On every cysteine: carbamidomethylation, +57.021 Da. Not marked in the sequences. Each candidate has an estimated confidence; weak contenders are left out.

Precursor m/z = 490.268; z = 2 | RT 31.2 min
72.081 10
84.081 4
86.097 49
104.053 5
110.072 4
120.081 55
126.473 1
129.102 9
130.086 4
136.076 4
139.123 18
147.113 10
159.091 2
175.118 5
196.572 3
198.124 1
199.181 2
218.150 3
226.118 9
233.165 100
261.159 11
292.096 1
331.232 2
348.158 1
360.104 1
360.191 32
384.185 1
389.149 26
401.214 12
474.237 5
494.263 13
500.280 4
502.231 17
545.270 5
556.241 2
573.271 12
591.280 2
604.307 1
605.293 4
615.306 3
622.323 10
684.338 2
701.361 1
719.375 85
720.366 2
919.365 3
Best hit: FIPQM(diox)IAK [0.90]
Modifications: dioxidation on M5; Formula: C45H74N10O12S; Theoretical neutral mass: 978.5208 Da; Explained intensity: 83%; Cleavages seen: 6 of 7; Measured neutral mass: 978.521 Da; Residues the ladder does not order: F1-I2
Peak annotations:
233.165	a2
719.375	y6
120.081	Imm-F
86.097	Imm-L/I
360.191	y6^2
389.149	int(PQM(diox))
502.231	int(IPQM(diox))
494.263	y4
573.271	int(PQM(diox)IA)
261.159	b2
622.323	y5
147.113	y1
129.102	y1-H2O
226.118	int(PQ)
104.053	Imm-M
130.086	y1-NH3
605.293	y5-NH3
84.081	Imm-K-NH3
218.150	y2
331.232	y3
348.158	int(M(diox)IA)
292.096	int(QM(diox))
198.124	int(PQ-CO)

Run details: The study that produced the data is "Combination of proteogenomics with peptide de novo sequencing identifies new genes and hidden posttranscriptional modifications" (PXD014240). In terms of species, the sample is from Sordaria macrospora. Sample conditions: strain: R19027 (wild type); genotype: wild type; genome: PRJNA391581; material: mycelium; time: 7 days; medium: BMM liquid medium; method: trypsin digestion, pH 8. Protease: trypsin.